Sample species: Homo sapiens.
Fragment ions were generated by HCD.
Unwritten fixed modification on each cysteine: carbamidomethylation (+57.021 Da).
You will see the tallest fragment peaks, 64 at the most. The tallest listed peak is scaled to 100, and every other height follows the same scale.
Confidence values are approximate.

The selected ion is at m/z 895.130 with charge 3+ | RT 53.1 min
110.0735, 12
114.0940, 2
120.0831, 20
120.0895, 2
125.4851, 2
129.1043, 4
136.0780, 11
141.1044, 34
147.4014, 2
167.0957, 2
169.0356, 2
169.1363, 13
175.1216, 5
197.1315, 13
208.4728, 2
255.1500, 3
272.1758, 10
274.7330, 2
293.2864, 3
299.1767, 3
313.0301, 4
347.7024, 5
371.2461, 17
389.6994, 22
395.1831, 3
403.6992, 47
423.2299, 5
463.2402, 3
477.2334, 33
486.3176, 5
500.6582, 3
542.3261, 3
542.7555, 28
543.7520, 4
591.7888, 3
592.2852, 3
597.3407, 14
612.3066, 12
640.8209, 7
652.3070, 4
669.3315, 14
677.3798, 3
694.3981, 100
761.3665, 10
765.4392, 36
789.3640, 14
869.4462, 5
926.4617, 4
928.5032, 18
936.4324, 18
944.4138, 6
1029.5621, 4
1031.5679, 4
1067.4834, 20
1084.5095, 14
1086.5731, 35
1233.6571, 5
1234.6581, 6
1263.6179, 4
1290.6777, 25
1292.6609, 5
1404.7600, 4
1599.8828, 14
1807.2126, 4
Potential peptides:
1) (+42.01)-VKLNDGHFMPVLGFGTYAPPEVPR	0.90
Elemental formula: C125H187N31O33S; Monoisotopic mass: 2682.3628 Da; Bonds covered: 12 of 23; Protein's organism: Homo sapiens
Marked peaks:
110.0735, 12 (imm. H)
114.0940, 2 (a1)
120.0831, 20 (imm. F)
120.0895, 2 (?)
125.4851, 2 (?)
129.1043, 4 (?)
136.0780, 11 (imm. Y)
141.1044, 34 (?)
147.4014, 2 (?)
167.0957, 2 (?)
169.0356, 2 (?)
169.1363, 13 (internal PV-CO)
175.1216, 5 (y1)
197.1315, 13 (internal PV)
208.4728, 2 (?)
255.1500, 3 (y2-NH3)
272.1758, 10 (y2)
274.7330, 2 (?)
293.2864, 3 (?)
299.1767, 3 (y5++)
313.0301, 4 (?)
347.7024, 5 (y6++)
371.2461, 17 (y3)
389.6994, 22 (?)
395.1831, 3 (?)
403.6992, 47 (?)
423.2299, 5 (internal PPEV)
463.2402, 3 (?)
477.2334, 33 (?)
486.3176, 5 (?)
500.6582, 3 (?)
542.3261, 3 (?)
542.7555, 28 (?)
543.7520, 4 (?)
591.7888, 3 (?)
592.2852, 3 (?)
597.3407, 14 (y5)
612.3066, 12 (?)
640.8209, 7 (?)
652.3070, 4 (?)
669.3315, 14 (?)
677.3798, 3 (y6-NH3)
694.3981, 100 (y6)
761.3665, 10 (?)
765.4392, 36 (y7)
789.3640, 14 (?)
869.4462, 5 (b16-H2O++)
926.4617, 4 (?)
928.5032, 18 (y8)
936.4324, 18 (?)
944.4138, 6 (?)
1029.5621, 4 (y9)
1031.5679, 4 (?)
1067.4834, 20 (?)
1084.5095, 14 (?)
1086.5731, 35 (y10)
1233.6571, 5 (y11)
1234.6581, 6 (y11 isotope)
1263.6179, 4 (b11-NH3)
1290.6777, 25 (y12)
1292.6609, 5 (?)
1404.7600, 4 (?)
1599.8828, 14 (y15)
1807.2126, 4 (?)